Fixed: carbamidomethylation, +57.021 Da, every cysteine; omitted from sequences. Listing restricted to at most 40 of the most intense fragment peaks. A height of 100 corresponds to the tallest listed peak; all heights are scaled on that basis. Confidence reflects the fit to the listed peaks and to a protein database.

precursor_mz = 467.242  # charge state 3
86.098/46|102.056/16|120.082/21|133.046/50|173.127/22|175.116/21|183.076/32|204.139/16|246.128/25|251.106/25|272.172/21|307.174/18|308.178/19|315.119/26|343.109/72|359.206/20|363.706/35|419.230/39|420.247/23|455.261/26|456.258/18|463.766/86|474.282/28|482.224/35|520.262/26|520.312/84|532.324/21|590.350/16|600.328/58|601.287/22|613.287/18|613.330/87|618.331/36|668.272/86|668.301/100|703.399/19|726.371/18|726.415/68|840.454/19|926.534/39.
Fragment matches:
y5 613.330
y8++ 463.766
y9++ 520.312
b3-H2O 343.109
y6 726.415
y10++ 600.328
imm. L/I 86.098
y8 926.534
y6++ 363.706
b2-H2O 183.076
y8-NH3++ 455.261
y7++ 420.247
imm. F 120.082
y1 175.116
y2 272.172
a1 102.056
Putative IDs:
1. EACLSILGHFPR (confidence 0.99)
Modified residues: only the fixed ones
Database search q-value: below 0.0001
Protein: Ribonucleases P/MRP protein subunit POP1 (POP1, Q99575)
Location: 843-854
Taxon: Homo sapiens
Observed mass: 1398.704 Da
Stretches of unproven order: E1-A2, G8-F10

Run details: The sample material stems from Homo sapiens. Sample conditions: material: induced pluripotent stem cells; strain: 32R1-P32. Digestion enzyme: trypsin. MS instrument: TripleTOF 5600.